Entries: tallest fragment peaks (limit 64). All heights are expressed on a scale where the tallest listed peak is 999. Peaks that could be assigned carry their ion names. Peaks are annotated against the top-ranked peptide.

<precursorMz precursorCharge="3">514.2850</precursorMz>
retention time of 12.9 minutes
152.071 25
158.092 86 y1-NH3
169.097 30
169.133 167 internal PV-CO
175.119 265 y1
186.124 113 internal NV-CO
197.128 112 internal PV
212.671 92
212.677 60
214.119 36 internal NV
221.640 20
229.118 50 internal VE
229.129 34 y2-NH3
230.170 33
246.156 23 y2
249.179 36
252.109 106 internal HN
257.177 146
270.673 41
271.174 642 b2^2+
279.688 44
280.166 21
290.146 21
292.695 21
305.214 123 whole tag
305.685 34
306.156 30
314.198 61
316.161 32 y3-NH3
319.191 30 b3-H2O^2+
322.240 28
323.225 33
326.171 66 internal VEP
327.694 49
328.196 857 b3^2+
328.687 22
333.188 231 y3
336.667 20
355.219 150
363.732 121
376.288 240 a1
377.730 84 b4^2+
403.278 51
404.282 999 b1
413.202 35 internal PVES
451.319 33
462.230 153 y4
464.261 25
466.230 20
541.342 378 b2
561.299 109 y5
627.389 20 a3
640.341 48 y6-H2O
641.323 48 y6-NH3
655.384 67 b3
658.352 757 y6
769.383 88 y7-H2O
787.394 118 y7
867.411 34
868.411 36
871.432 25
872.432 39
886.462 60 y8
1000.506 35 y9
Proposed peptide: [TMTpro]-VHNVEPVESAR
Probability: 99%
Not ruled out: none
PTMs: a TMTpro tag on the N-terminus
Elemental formula: C60[13C]7H110N18[15N]2O21
Theoretical neutral mass: 1539.8330 Da
Mass error: +0.1 ppm
Explained intensity: 82%
Bonds covered: 10 of 10
From protein: Nucleobindin-2 (Nucb2, Q9JI85)
Position in protein: 34-44
Organism: Rattus norvegicus

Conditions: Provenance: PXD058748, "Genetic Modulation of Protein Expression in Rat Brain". Sample origin: Rattus norvegicus. Sample details: material: whole brain. The sample was digested using trypsin. Instrument: Orbitrap Fusion (fragmentation by HCD).